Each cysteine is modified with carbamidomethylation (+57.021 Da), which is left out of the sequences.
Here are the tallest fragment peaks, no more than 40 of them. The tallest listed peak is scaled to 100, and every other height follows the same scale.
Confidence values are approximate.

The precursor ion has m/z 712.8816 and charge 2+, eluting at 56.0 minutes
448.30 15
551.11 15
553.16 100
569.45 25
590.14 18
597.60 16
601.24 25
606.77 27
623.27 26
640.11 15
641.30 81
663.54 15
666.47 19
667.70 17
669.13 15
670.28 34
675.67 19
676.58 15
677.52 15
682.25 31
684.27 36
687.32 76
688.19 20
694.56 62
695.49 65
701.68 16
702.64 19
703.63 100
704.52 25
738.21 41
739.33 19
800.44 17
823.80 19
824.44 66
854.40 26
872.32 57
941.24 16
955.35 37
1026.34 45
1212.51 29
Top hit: VESAPSLGATLSHR
Match probability: 90%
Mods: none
Calculated monoisotopic mass: 1423.7419 Da
Share of listed intensity explained: 25%
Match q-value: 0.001
Source protein: Zinc finger protein 831 (Zfp831, A2ADM8)
Protein positions: 255-268
Peak annotations: 854.40: y8 | 941.24: y9 | 663.54: y13²⁺ | 1026.34: b11 | 553.16: b6-H2O | 684.27: y6 or b7 | 703.63: parent-H2O²⁺

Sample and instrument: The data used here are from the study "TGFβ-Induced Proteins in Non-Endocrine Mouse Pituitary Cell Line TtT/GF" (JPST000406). Sample organism: Mus musculus. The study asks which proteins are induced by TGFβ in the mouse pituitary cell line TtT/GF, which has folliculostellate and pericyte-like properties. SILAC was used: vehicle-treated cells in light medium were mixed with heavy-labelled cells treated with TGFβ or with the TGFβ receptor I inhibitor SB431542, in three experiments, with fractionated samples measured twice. The sample: strain: TtT/GF; material: cultured cells; silac mix: vehicle (light) and SB431542 TGFβ receptor I inhibitor (heavy); fraction: fraction 9. The digestion used trypsin. The instrument used was LTQ Orbitrap. The fragment scans are low resolution (about ±0.5 m/z).